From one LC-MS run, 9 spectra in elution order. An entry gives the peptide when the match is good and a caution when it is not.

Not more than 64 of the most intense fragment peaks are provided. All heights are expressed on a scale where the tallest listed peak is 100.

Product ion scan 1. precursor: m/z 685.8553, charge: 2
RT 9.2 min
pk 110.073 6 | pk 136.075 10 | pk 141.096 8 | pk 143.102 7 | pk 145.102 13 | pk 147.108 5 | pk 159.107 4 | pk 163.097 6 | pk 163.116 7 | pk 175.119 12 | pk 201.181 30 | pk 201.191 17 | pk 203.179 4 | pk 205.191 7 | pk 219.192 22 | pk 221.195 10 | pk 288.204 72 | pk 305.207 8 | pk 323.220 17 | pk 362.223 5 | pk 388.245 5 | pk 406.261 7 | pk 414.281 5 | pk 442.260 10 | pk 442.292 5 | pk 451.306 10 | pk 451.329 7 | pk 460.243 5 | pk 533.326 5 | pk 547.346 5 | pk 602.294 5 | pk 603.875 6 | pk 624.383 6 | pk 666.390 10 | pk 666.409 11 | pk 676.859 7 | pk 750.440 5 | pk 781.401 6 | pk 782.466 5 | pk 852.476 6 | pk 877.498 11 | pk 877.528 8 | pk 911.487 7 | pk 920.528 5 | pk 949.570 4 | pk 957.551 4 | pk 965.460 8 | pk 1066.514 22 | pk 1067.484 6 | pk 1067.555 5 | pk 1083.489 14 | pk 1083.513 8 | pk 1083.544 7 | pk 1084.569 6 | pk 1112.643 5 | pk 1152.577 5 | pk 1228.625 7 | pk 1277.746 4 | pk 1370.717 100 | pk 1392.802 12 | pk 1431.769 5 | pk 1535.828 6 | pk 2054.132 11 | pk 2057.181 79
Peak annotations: y1 = 175.119; y2 = 288.204; y4 = 460.243; y9 = 965.460; b1 = 406.261; b6 = 911.487; b8 = 1083.513; parent-H2O^2 = 676.859; parent = 1370.717; imm(Y) = 136.075
Proposed sequence: (itraq8)-TGGYVEGDIR
Estimated confidence: 0.45
Could also be: n/a

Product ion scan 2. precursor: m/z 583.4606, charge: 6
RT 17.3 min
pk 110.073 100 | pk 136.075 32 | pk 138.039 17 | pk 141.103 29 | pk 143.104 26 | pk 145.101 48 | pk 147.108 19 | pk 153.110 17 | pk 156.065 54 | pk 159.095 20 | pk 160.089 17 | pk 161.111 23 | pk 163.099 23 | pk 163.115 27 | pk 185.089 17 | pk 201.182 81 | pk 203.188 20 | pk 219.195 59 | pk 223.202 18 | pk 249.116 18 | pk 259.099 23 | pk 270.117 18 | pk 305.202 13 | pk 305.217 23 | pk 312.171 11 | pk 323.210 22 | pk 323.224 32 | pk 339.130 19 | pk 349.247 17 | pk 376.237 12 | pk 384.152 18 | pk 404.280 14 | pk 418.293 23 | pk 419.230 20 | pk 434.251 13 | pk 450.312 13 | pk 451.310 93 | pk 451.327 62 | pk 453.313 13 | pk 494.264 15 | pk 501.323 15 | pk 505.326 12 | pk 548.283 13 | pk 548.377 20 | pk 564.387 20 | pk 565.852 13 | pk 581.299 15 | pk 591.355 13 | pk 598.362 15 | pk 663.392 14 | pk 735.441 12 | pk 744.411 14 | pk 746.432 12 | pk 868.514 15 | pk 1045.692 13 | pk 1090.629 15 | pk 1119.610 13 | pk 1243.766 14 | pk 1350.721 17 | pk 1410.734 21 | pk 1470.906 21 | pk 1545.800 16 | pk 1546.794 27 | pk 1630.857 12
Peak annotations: nothing assigned
Proposed sequence: no peptide assigned

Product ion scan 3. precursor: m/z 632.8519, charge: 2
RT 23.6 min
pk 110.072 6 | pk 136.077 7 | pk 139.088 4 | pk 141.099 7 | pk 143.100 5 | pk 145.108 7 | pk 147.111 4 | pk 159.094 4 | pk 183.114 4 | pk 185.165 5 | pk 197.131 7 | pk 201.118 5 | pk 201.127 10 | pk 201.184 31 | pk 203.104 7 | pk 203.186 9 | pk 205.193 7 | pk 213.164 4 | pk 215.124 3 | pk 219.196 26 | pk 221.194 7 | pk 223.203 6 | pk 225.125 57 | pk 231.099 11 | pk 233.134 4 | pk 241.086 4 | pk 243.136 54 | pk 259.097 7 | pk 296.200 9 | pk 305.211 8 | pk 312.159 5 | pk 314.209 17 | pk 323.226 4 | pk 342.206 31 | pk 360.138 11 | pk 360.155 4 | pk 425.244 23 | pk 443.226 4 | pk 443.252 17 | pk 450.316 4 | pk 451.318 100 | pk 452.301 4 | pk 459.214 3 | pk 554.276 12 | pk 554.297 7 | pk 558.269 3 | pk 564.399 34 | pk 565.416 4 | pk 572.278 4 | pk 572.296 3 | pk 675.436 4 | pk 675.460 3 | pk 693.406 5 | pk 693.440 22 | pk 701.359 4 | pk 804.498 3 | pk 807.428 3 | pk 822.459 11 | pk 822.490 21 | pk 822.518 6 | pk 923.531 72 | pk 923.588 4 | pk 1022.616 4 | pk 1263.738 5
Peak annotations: y1 = 451.318; y2 = 564.399; y3 = 693.440; y4 = 822.490; b3 = 443.252; b4 = 572.278; y3-H2O = 675.436; b4-H2O = 554.276; whole tag = 305.211
Proposed sequence: (ac)-MRIEELK(itraq8)
Estimated confidence: 0.45
Could also be: n/a

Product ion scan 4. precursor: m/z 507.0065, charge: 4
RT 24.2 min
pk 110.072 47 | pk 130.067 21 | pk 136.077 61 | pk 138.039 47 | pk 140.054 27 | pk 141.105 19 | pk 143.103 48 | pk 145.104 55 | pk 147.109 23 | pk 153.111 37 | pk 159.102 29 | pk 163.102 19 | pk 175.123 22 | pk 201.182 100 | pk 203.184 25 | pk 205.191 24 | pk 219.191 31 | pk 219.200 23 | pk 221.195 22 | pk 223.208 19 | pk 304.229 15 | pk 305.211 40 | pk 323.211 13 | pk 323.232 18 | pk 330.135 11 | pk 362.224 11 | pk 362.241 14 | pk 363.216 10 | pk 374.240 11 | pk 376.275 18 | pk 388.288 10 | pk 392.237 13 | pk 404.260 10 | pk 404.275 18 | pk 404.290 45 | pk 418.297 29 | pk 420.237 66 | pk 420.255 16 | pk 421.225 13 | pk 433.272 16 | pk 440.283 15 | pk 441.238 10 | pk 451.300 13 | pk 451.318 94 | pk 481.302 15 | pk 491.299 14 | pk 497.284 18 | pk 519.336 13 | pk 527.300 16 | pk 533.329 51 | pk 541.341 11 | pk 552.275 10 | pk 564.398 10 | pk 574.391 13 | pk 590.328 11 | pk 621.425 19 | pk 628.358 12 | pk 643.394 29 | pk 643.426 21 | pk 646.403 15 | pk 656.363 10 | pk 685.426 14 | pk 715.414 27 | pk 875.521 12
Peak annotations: nothing assigned
Proposed sequence: not identified

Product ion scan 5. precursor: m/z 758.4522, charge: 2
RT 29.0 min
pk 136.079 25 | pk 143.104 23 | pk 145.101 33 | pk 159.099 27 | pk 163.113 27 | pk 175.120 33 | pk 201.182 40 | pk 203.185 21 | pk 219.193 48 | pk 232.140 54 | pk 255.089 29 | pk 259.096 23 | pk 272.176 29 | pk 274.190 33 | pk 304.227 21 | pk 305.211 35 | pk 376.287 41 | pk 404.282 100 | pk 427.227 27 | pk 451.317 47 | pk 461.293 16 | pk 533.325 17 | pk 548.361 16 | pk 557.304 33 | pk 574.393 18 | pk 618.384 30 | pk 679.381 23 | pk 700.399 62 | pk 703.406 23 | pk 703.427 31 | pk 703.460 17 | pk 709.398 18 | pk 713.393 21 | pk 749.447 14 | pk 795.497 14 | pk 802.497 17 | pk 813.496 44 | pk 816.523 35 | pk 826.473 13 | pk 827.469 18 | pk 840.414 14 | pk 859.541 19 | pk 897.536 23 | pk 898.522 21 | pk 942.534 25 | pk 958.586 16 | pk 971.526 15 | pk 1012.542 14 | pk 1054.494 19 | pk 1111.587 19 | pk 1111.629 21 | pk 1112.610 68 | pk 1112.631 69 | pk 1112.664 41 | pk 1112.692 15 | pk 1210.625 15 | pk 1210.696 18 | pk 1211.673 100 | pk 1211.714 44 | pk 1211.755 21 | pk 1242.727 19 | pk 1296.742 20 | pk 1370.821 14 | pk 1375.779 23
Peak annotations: y1 = 175.120; y2 = 232.140; y5 = 557.304; y7 = 713.393; y8 = 826.473; y10 = 1012.542; b1 = 404.282; b5 = 802.497; b7 = 958.586; a1 = 376.287; whole tag = 305.211; y8+i = 827.469
Proposed sequence: (itraq8)-VVDALGVPIDGR at M+1
Estimated confidence: 0.85
Could also be: n/a
Intensity explained: 21%

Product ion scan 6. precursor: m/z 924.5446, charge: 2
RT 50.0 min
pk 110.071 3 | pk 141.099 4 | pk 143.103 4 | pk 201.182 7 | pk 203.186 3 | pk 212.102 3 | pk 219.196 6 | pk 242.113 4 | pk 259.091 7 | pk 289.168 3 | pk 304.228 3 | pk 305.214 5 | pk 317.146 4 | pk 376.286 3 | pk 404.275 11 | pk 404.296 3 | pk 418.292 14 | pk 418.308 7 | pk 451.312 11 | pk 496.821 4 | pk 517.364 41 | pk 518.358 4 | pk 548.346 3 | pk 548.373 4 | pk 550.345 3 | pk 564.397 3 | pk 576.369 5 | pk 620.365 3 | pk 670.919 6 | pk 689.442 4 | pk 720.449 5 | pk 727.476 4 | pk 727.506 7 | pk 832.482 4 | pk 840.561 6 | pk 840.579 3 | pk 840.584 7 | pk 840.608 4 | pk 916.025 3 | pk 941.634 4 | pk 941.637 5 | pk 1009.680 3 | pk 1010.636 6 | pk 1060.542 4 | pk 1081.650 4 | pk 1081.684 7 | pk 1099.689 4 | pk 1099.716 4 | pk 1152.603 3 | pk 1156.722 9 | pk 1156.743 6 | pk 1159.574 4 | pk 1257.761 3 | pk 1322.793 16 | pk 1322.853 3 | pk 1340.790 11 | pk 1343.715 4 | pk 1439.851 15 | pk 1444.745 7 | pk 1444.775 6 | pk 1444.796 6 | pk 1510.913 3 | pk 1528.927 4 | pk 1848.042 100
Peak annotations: y3 = 289.168; y11 = 1060.542; y14 = 1343.715; y15 = 1444.775; b1 = 404.275; b3 = 576.369; b4 = 689.442; a1 = 376.286; a3 = 548.373; parent-NH3^2 = 916.025; parent = 1848.042; whole tag = 305.214
Proposed sequence: (itraq8)-VTALVNDTVGTLAGGR
Estimated confidence: 0.50
Could also be: n/a

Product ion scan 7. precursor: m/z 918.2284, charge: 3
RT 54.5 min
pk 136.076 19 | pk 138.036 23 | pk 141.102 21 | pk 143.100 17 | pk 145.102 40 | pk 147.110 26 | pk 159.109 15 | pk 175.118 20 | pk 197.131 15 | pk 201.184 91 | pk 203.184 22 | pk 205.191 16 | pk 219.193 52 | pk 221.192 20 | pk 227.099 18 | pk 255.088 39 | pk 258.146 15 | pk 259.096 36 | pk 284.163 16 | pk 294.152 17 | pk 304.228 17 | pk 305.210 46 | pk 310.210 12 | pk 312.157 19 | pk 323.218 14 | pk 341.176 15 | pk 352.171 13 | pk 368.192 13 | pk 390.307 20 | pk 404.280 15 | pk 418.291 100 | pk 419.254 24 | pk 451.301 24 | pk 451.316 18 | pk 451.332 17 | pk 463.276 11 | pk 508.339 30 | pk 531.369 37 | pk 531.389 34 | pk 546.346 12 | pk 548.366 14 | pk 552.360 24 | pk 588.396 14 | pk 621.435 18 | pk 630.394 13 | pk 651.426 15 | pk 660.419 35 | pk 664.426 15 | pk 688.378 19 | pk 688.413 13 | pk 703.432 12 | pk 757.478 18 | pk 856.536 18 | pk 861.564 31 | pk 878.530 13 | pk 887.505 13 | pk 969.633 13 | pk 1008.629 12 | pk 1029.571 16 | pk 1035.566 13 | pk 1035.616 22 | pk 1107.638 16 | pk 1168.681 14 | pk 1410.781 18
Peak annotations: y1 = 451.316; y2 = 552.360; y3 = 651.426; y5 = 861.564; y6 = 1008.629; b1 = 418.291; b2 = 531.369; b3 = 660.419; internal PLV = 310.210; imm(Y) = 136.076; whole tag = 305.210
Proposed sequence: (itraq8)-ILEFLDYNK(itraq8)FPLVTK(itraq8)
Estimated confidence: 0.95
Could also be: n/a
Intensity explained: 24% | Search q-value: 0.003

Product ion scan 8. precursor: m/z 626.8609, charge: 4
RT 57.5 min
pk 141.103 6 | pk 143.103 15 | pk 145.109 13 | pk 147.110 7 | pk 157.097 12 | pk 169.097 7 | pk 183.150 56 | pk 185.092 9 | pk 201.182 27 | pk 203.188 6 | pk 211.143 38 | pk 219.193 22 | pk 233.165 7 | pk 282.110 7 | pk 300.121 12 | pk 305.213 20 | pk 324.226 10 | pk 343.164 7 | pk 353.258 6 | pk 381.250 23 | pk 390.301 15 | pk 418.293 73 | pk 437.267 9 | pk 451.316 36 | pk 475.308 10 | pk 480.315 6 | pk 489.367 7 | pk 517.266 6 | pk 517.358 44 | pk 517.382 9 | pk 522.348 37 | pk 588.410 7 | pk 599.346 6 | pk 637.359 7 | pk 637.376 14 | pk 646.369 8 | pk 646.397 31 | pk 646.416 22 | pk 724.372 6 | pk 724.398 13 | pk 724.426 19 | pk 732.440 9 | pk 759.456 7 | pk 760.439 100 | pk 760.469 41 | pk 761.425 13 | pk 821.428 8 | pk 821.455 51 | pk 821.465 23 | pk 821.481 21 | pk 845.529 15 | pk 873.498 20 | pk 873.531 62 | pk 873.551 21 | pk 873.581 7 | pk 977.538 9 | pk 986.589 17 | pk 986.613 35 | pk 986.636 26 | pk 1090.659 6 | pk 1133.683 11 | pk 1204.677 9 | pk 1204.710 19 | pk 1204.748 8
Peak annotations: nothing assigned
Proposed sequence: no confident match

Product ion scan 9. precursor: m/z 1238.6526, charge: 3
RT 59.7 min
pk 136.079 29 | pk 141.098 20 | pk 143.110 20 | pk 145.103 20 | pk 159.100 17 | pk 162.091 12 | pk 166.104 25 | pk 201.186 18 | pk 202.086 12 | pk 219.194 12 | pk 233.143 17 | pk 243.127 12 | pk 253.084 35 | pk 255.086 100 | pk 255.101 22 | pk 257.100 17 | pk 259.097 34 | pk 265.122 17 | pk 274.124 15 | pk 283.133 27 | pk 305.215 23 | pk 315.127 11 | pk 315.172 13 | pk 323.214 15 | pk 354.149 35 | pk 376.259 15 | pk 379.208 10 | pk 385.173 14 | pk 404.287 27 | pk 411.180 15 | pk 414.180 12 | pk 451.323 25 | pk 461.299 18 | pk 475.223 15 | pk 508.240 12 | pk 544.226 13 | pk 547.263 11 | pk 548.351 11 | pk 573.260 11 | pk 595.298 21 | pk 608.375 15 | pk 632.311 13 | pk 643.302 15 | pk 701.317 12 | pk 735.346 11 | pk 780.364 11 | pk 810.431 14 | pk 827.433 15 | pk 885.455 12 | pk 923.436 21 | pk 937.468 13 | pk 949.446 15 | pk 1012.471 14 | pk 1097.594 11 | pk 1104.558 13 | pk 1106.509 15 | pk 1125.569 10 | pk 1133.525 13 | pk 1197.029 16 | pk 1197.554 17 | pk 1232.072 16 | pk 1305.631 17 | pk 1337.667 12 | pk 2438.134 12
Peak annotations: nothing assigned
Proposed sequence: no confident match

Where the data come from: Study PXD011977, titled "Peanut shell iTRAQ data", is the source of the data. Derived from Arachis hypogaea. The sample: run type: fraction series; material: shell; extract: high-pH reversed-phase peptide fraction; itraq channels: mixed treatment conditions. Digested with trypsin. Instrument: TripleTOF 5600.